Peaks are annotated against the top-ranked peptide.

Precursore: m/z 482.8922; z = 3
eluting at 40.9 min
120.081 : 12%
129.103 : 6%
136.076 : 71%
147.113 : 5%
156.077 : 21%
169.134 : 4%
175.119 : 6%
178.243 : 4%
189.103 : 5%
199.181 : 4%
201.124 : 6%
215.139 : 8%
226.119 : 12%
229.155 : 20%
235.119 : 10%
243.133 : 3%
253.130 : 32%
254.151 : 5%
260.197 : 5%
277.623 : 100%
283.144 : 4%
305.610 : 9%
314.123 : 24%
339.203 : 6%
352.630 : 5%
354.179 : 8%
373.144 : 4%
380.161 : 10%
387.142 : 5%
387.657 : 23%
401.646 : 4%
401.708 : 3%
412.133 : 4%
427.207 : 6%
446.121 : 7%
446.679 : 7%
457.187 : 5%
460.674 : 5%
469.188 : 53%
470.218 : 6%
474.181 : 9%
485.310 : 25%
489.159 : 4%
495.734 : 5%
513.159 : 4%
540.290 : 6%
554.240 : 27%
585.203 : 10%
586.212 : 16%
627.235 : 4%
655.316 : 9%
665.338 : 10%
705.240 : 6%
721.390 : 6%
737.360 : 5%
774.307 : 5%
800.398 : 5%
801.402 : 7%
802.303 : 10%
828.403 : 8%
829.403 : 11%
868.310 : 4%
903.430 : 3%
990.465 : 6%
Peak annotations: y1 = 175.119, y3 = 427.207, y4 = 540.290, y5 = 655.316, y7 = 903.430, y8 = 990.465, y8^2+ = 495.734, immonium F = 120.081
Best match: NNDISTFDIHDR
Match confidence: 90%
Other contenders: n/a
Modifications: none | Elemental formula: C60H91N19O23 | Calculated monoisotopic mass: 1445.6535 Da | Precursor mass error: +0.9 ppm | Explained intensity: 7% | Bond coverage: 6 of 11 | Residues the ladder does not order: N1-I4, T6-F7, H10-D11

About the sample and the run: Origin (species): Moorella thermoacetica ATCC 39073. Experimental condition: strain: ATCC 39073. enzyme=trypsin. Mass spectrometer: Orbitrap Fusion Lumos. Fragmentation method: HCD.